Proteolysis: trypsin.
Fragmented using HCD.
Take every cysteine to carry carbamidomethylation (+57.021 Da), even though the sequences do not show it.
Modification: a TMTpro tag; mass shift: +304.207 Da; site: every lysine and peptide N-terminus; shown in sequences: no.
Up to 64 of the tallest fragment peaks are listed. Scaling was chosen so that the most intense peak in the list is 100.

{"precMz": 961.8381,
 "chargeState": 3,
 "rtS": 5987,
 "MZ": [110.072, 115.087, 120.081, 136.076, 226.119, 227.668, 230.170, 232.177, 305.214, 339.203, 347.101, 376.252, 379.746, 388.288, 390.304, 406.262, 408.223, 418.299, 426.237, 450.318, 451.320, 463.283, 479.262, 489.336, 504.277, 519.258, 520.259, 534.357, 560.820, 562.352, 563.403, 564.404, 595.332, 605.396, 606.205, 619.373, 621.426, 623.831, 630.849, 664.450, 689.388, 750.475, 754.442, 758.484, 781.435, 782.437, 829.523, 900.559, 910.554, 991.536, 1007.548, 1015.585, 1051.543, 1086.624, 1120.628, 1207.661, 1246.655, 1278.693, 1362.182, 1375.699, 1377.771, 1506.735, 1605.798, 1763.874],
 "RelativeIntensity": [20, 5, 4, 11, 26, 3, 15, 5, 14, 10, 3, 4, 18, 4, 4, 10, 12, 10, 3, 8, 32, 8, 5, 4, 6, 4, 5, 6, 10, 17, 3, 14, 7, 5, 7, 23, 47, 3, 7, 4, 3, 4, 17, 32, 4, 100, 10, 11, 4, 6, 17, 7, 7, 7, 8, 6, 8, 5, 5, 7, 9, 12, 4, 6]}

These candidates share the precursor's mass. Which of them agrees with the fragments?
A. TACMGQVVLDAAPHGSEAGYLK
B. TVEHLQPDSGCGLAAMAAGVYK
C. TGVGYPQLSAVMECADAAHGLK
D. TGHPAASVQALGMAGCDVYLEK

C. Matched b and y ions stand at 3 for A, 2 for B, 26 for C and 3 for D.

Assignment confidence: 99%
Identified fragments: immonium H 110.07, immonium Y 136.08, internal-PQ 226.12, intact tag 305.21, internal-PQL 339.20, internal-CAD 347.10, y4^2 379.75, b1 406.26, internal-PQLS 426.24, y1 451.32, b2 463.28, a3 534.36, b3 562.35, y2 564.40, b4 619.37, y3 621.43, y9^2 623.83, a5 754.44, y4 758.48, b5 782.44, y5 829.52, y6 900.56, b7 1007.55, y7 1015.59, y17^2 1051.54, y8 1086.62, b8 1120.63, b9 1207.66, y9 1246.66, b10 1278.69, y10 1375.70, b11 1377.77, y11 1506.74, y12 1605.80, y14 1763.87